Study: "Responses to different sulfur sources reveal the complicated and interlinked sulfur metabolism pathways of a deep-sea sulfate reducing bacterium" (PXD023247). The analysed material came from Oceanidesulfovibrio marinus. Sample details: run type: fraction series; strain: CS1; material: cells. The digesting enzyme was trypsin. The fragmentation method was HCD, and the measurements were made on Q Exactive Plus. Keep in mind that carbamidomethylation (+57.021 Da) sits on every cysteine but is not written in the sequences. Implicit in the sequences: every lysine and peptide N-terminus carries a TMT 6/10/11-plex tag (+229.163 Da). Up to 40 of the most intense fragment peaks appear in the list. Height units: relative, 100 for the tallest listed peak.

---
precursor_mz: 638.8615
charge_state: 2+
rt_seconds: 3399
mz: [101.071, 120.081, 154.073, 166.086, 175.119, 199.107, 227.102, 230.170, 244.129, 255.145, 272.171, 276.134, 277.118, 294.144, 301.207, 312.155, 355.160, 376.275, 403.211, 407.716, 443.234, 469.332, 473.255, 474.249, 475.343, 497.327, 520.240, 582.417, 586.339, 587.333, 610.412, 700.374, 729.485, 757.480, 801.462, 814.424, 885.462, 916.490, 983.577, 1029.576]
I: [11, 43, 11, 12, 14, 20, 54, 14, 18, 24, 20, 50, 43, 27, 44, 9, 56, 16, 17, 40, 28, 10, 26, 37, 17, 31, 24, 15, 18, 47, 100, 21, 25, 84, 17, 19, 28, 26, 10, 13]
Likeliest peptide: APVLFPEQF (confidence 0.99)
Modified residues: only the fixed ones | Molecular formula: C60[13C]4H94N11[15N]O15 | Precursor mass error: +1.4 ppm | Share of listed intensity explained: 52% | Backbone bonds with an ion: 6 of 8 | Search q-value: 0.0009 | Protein: Hydrogenase iron-sulfur subunit (DQK91_16365, A0A6P1ZGL7) | Position in protein: 46-54 | Protein's organism: Oceanidesulfovibrio marinus | Observed mass: 1275.708 Da | Specificity: one end was not made by the enzyme
Ion assignments: 101.071 immonium Q; 120.081 immonium F; 166.086 y1; 230.170 tag ion; 276.134 y2-H2O; 277.118 y2-NH3; 294.144 y2; 301.207 b1; 355.160 PEQ internal; 469.332 a3; 497.327 b3; 520.240 y4; 582.417 a4; 610.412 b4; 729.485 a5; 757.480 b5; 983.577 b7